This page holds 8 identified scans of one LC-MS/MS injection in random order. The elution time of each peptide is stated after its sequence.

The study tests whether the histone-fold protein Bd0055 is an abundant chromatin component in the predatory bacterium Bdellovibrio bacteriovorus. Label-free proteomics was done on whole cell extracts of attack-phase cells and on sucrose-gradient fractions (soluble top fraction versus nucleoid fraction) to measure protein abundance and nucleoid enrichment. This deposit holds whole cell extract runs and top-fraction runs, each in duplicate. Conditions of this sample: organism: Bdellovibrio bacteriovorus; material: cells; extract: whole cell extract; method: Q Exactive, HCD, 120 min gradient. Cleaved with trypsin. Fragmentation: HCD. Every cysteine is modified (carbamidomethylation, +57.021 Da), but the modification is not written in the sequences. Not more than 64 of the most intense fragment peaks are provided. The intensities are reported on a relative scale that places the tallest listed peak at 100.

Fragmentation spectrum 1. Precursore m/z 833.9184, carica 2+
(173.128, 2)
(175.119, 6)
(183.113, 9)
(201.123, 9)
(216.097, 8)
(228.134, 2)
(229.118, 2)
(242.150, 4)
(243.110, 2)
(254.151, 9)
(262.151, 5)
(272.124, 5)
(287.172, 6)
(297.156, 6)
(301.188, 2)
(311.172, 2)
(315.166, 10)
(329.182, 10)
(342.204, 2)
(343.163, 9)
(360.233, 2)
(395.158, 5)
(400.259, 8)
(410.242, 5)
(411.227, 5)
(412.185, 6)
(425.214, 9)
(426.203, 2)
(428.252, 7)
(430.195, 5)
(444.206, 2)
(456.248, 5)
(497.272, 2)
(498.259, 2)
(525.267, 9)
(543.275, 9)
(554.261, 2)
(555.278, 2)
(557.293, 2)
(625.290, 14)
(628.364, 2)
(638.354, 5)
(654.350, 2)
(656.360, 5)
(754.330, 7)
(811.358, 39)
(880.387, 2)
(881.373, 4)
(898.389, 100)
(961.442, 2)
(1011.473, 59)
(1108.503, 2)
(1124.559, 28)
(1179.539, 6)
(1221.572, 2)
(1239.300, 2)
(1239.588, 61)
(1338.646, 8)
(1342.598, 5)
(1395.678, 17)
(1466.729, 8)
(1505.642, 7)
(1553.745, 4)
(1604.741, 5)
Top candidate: LSAGVDLLSGEAEYSR
Confidence in the match: firm
Annotation: y1 = 175.119 | y2 = 262.151 | y3 = 425.214 | y4 = 554.261 | y5 = 625.290 | y6 = 754.330 | y7 = 811.358 | y8 = 898.389 | y9 = 1011.473 | y10 = 1124.559 | y11 = 1239.588 | y12 = 1338.646 | y13 = 1395.678 | y15 = 1553.745 | b2 = 201.123 | b4 = 329.182 | b5 = 428.252 | b6 = 543.275 | b7 = 656.360 | y8-H2O = 880.387 | y8-NH3 = 881.373 | y11-H2O = 1221.572 | b2-H2O = 183.113 | b3-H2O = 254.151 | b4-H2O = 311.172 | b5-H2O = 410.242 | b6-H2O = 525.267 | b7-H2O = 638.354 | a2 = 173.128 | a4 = 301.188 | a5 = 400.259 | a7 = 628.364 | internal SAG = 216.097 | internal AGV = 228.134 | internal DL = 229.118 | internal GVD = 272.124 | internal SAGV = 315.166 | internal DLL = 342.204 | internal AGVD = 343.163
tR = 111.2 min

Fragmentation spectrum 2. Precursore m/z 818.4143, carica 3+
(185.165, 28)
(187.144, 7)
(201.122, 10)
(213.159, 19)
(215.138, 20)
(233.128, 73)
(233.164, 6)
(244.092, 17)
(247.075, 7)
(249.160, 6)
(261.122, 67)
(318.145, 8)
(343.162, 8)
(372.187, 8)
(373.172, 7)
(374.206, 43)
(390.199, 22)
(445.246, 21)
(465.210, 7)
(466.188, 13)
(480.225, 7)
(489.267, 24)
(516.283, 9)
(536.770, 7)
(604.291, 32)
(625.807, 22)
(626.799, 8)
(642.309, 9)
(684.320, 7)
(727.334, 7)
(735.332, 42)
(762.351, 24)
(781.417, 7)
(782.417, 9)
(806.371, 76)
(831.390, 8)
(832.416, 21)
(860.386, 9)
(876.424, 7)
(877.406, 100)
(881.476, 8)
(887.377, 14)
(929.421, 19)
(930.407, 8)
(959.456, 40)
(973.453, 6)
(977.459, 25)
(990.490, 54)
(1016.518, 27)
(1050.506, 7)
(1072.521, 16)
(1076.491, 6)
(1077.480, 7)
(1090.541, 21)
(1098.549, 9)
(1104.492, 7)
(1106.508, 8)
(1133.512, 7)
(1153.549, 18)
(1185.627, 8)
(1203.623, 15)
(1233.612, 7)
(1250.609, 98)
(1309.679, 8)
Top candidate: LVDQGESFTLLPYLAAMDVQDK
Confidence in the match: firm
Annotation: y3 = 390.199 | y4 = 489.267 | y5 = 604.291 | y6 = 735.332 | y7 = 806.371 | y8 = 877.406 | y9 = 990.490 | y10 = 1153.549 | y11 = 1250.609 | y11++ = 625.807 | b2 = 213.159 | b6 = 642.309 | b9 = 977.459 | b10 = 1090.541 | b11 = 1203.623 | y3-H2O = 372.187 | y3-NH3 = 373.172 | y8-NH3 = 860.386 | b10-H2O = 1072.521 | a2 = 185.165 | internal TL-CO = 187.144 | internal TL = 215.138 | internal PY-CO = 233.128 | internal DQ = 244.092 | internal MD = 247.075 | internal PY = 261.122 | internal VDQ = 343.162 | internal LPY = 374.206 | internal PYLA = 445.246 | internal PYLAA = 516.283
tR = 139.9 min

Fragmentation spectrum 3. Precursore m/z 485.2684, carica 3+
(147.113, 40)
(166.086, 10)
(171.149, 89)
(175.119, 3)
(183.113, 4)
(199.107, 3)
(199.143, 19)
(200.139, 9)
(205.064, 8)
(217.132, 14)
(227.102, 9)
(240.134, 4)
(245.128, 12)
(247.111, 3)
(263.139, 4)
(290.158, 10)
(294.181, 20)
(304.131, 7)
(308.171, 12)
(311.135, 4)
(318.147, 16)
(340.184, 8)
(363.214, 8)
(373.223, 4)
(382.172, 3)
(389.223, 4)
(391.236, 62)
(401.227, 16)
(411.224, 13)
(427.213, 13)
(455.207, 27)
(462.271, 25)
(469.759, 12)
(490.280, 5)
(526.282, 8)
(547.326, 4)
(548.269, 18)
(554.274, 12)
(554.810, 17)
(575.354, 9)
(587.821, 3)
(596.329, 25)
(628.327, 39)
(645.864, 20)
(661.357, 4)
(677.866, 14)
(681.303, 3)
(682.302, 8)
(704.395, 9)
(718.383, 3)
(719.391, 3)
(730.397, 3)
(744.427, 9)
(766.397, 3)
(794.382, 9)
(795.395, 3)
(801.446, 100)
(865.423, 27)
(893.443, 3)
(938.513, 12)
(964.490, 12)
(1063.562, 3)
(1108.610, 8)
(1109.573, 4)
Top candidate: VVM(ox)GLHPEIAPFK
Confidence in the match: firm
Annotation: y1 = 147.113 | y2 = 294.181 | y3 = 391.236 | y4 = 462.271 | y5 = 575.354 | y6 = 704.395 | y7 = 801.446 | y7++ = 401.227 | y8 = 938.513 | y8++ = 469.759 | y10 = 1108.610 | y10++ = 554.810 | y11++ = 628.327 | y12++ = 677.866 | b2 = 199.143 | b10 = 1063.562 | y3-H2O = 373.223 | y11-CH4SO++ = 596.329 | y12-CH4SO++ = 645.864 | a2 = 171.149 | internal PE-CO = 199.107 | internal M(ox)G = 205.064 | internal PF-CO = 217.132 | internal PE = 227.102 | internal PF = 245.128 | internal VM(ox) = 247.111 | internal VM(ox)G = 304.131 | internal GLH = 308.171 | internal M(ox)GL = 318.147 | internal PEI = 340.184 | internal PEIA = 411.224 | internal M(ox)GLH = 455.207
tR = 83.8 min

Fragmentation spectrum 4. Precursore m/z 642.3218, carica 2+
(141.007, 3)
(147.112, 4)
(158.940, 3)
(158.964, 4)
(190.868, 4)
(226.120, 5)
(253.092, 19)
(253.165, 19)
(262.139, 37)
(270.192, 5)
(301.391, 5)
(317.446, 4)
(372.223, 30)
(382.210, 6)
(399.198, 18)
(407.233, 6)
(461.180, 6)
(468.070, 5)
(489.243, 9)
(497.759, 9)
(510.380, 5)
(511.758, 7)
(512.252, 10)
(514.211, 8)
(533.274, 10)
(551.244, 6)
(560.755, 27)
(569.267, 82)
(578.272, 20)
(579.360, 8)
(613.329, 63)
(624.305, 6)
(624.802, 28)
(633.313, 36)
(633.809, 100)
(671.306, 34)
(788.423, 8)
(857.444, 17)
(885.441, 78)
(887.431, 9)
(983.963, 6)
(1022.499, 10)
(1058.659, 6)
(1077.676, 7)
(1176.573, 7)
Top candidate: IREVDTGNHDK
Confidence in the match: firm
Annotation: y1 = 147.112 | y2 = 262.139 | y3 = 399.198 | y6 = 671.306 | b2 = 270.192 | b5 = 613.329 | b8 = 885.441 | b9 = 1022.499 | b9++ = 511.758 | b10++ = 569.267 | b2-NH3 = 253.165 | b3-NH3 = 382.210 | b10-NH3++ = 560.755 | a8 = 857.444 | parent-H2O++ = 633.313 | parent-NH3++ = 633.809 | internal HD = 253.092
tR = 28.6 min

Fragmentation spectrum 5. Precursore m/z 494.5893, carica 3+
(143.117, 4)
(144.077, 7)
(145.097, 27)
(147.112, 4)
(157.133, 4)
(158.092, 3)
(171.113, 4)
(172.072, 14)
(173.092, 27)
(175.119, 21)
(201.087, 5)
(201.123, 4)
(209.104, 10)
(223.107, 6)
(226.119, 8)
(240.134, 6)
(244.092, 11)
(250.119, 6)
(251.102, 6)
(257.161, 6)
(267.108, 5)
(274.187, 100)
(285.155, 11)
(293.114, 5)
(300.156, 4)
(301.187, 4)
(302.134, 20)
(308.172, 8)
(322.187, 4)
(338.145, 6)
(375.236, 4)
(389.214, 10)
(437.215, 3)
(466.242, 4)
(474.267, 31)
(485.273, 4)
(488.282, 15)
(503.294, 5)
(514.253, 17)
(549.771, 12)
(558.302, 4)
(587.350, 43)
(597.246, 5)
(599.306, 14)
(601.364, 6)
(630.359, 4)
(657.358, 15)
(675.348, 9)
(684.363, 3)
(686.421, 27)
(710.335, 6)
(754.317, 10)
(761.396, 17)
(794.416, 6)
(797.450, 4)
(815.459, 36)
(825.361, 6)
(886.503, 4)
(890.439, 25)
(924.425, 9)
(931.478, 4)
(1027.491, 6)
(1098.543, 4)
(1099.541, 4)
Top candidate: NGLVAHECIVDVR
Confidence in the match: firm
Annotation: y1 = 175.119 | y2 = 274.187 | y3 = 389.214 | y4 = 488.282 | y5 = 601.364 | y5++ = 301.187 | y6 = 761.396 | y7 = 890.439 | y8 = 1027.491 | y8++ = 514.253 | y9 = 1098.543 | y9++ = 549.771 | y10++ = 599.306 | y12++ = 684.363 | b2 = 172.072 | b3 = 285.155 | y1-NH3 = 158.092 | y7-NH3++ = 437.215 | y12-H2O++ = 675.348 | a2 = 144.077 | a3 = 257.161 | internal GL-CO = 143.117 | internal GL = 171.113 | internal AH = 209.104 | internal HE = 267.108 | internal VAH = 308.172 | internal AHE = 338.145 | y9 iso1 = 1099.541
tR = 71.3 min

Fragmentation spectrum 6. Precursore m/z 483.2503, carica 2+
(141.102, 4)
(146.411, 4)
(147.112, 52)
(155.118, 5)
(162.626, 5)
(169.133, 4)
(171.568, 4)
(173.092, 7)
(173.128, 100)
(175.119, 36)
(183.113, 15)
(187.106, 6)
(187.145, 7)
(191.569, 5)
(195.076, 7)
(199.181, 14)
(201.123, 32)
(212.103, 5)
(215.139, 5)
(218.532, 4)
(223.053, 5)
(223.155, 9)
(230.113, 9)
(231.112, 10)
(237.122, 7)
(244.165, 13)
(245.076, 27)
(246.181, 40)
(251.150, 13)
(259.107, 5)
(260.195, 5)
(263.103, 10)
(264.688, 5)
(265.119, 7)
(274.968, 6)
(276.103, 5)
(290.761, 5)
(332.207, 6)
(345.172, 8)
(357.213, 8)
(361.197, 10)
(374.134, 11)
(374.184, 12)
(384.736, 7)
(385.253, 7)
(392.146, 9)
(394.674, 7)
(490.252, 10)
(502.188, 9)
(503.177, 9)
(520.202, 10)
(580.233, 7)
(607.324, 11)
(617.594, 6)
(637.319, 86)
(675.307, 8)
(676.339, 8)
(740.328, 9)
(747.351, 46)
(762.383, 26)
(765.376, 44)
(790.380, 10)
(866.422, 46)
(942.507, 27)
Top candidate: VTQFDEVK
Confidence in the match: firm
Annotation: y1 = 147.112 | y2 = 246.181 | y4 = 490.252 | y5 = 637.319 | y6 = 765.376 | y7 = 866.422 | b2 = 201.123 | y3-H2O = 357.213 | y6-H2O++ = 374.184 | b2-H2O = 183.113 | a2 = 173.128 | internal TQ-H2O = 212.103 | internal TQ = 230.113 | internal DE = 245.076 | internal FD = 263.103 | internal FDE-H2O = 374.134 | internal FDE = 392.146 | internal QFDE = 520.202
tR = 56.5 min

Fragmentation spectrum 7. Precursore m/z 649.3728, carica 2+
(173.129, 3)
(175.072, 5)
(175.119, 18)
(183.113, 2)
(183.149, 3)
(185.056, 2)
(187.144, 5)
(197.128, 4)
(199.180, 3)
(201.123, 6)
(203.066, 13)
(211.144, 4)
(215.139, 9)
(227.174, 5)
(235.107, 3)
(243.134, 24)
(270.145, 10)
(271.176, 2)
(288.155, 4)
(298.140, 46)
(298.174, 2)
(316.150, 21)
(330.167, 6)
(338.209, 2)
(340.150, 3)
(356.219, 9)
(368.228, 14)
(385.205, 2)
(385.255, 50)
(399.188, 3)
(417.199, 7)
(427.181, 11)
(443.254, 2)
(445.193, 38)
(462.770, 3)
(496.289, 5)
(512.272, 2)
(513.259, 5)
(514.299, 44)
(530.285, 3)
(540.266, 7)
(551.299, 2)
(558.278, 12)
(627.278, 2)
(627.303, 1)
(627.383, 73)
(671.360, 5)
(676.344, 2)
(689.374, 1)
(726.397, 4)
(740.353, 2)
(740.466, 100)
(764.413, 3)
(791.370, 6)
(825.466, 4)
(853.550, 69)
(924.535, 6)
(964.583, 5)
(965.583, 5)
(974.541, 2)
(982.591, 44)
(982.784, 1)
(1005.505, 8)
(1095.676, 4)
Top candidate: DSLEILLEPLR
Confidence in the match: firm
Annotation: y1 = 175.119 | y3 = 385.255 | y4 = 514.299 | y5 = 627.383 | y6 = 740.466 | y7 = 853.550 | y8 = 982.591 | y9 = 1095.676 | b2 = 203.066 | b3 = 316.150 | b4 = 445.193 | b5 = 558.278 | b6 = 671.360 | y2-NH3 = 271.176 | y3-NH3 = 368.228 | y4-H2O = 496.289 | y8-H2O = 964.583 | b2-H2O = 185.056 | b3-H2O = 298.140 | b4-H2O = 427.181 | b5-H2O = 540.266 | a2 = 175.072 | a3 = 288.155 | a4 = 417.199 | a5 = 530.285 | internal SL-CO = 173.129 | internal SL-H2O = 183.113 | internal PL-CO = 183.149 | internal IL-CO = 199.180 | internal SL = 201.123 | internal PL = 211.144 | internal LE-CO = 215.139 | internal IL = 227.174 | internal LE = 243.134 | internal SLE = 330.167 | internal LEI-H2O = 338.209 | internal LEI = 356.219 | internal SLEI = 443.254 | y8-H2O iso1 = 965.583
tR = 135.1 min

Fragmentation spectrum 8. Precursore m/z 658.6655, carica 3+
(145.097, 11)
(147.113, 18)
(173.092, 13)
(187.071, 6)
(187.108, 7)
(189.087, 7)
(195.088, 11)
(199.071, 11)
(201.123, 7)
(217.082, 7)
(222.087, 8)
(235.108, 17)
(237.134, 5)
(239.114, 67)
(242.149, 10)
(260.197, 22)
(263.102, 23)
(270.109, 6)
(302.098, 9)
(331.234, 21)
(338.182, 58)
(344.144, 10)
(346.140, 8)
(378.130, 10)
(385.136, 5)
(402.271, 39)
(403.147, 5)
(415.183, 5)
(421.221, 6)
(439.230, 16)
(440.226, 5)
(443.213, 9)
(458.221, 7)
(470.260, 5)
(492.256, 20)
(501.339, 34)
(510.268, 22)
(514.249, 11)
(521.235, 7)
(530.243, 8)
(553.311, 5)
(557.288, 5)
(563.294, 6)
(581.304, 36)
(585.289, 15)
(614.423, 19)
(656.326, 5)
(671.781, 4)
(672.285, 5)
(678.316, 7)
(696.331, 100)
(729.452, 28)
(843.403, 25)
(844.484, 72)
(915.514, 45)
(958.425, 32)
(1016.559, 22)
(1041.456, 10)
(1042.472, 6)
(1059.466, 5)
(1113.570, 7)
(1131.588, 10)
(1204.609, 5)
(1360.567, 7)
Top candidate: THVTAADFDTADDIVAALK
Confidence in the match: firm
Annotation: y1 = 147.113 | y2 = 260.197 | y3 = 331.234 | y4 = 402.271 | y5 = 501.339 | y6 = 614.423 | y7 = 729.452 | y8 = 844.484 | y9 = 915.514 | y10 = 1016.559 | y11 = 1131.588 | b2 = 239.114 | b3 = 338.182 | b4 = 439.230 | b5 = 510.268 | b6 = 581.304 | b7 = 696.331 | b8 = 843.403 | b9 = 958.425 | b10 = 1059.466 | b10++ = 530.243 | b13 = 1360.567 | y11-H2O = 1113.570 | y11-H2O++ = 557.288 | b4-H2O = 421.221 | b5-H2O = 492.256 | b6-H2O = 563.294 | b7-H2O = 678.316 | b10-H2O = 1041.456 | b10-H2O++ = 521.235 | b13-H2O++ = 671.781 | a6 = 553.311 | internal TA-CO = 145.097 | internal TA = 173.092 | internal AD = 187.071 | internal DT-CO = 189.087 | internal DT-H2O = 199.071 | internal VT = 201.123 | internal DT = 217.082 | internal DF-CO = 235.108 | internal HV = 237.134 | internal VAA = 242.149 | internal DF = 263.102 | internal ADD = 302.098 | internal DDI = 344.144 | internal DFD = 378.130 | internal DTAD = 403.147 | internal ADDI = 415.183 | internal DDIV = 443.213 | b13-H2O++ iso1 = 672.285
tR = 121.2 min